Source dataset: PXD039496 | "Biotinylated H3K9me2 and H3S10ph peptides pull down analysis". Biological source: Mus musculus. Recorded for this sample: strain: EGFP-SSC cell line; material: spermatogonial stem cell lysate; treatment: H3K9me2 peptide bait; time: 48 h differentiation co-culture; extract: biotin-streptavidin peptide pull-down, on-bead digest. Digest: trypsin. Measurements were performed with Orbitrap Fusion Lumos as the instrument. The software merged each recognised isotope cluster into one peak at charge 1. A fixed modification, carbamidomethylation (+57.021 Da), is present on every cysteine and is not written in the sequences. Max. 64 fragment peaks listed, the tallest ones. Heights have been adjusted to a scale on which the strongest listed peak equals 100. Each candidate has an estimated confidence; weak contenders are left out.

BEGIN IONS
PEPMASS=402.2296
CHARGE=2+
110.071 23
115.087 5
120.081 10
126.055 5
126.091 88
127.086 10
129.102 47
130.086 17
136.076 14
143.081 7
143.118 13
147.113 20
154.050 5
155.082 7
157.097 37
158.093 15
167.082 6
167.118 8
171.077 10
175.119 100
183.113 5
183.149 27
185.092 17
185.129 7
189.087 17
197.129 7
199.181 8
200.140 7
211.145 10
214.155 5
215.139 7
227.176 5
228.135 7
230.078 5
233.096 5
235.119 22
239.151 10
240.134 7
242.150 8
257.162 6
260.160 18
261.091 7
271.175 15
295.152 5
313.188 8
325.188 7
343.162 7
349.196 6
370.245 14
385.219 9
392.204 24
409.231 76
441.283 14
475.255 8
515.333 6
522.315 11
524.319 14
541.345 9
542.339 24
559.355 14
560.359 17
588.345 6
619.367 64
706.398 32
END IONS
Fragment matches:
175.119,y1 +R
409.231,y3 +PH
522.315,y4 +L
619.367,y5 +P
706.398,y6 +S
185.092,b2 +PS
158.093,y1-NH3
295.152,y2-NH3
392.204,y3-NH3
167.082,b2-H2O
157.097,a2
110.071,imm H
Sequence: PSPLPHR
Est. probability: 98%
Close rivals: none close
Mods: none | Molecular formula: C36H58N12O9 | Bonds covered: 5 of 6 | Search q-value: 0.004 | Neutral mass: 802.445 Da | Cleavage: one end was not made by the enzyme